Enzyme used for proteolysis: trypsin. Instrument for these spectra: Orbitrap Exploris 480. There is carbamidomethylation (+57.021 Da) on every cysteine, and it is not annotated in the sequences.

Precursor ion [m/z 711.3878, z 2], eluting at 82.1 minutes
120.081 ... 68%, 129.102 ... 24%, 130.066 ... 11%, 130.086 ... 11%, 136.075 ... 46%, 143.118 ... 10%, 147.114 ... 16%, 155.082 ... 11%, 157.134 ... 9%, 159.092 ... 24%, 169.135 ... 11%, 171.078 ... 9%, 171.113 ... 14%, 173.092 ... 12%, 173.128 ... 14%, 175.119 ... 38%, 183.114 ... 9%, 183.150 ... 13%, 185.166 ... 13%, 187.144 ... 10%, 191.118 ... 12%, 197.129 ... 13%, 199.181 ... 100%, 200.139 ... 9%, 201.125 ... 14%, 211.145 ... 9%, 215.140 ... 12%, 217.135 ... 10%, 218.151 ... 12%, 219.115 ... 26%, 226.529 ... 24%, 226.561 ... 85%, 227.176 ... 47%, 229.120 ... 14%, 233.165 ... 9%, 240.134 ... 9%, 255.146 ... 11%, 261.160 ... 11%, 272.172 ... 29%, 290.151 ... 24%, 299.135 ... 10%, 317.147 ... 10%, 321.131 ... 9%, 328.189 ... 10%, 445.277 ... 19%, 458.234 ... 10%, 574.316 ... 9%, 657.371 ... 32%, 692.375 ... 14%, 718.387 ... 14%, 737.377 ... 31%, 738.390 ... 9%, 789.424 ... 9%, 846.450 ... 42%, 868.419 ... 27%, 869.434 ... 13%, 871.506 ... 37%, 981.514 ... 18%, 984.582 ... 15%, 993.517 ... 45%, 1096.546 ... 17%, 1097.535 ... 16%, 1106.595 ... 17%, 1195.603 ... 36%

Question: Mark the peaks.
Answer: 147.11: y1 +K, 218.15: y2 +A, 445.28: y5 +GGI, 574.32: y6 +E, 737.38: y7 +Y, 868.42: y8 +M, 981.51: y9 +L, 1096.55: y10 +D, 1195.60: y11 +V, 227.18: b2 +LI, 129.10: y1-H2O, 130.09: y1-NH3, 200.14: y2-H2O, 201.13: y2-NH3, 199.18: a2, 328.19: internal IVD, 136.08: immonium Y

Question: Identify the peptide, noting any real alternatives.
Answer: LIVDLMYEGGIAK
Chance of being right: 99%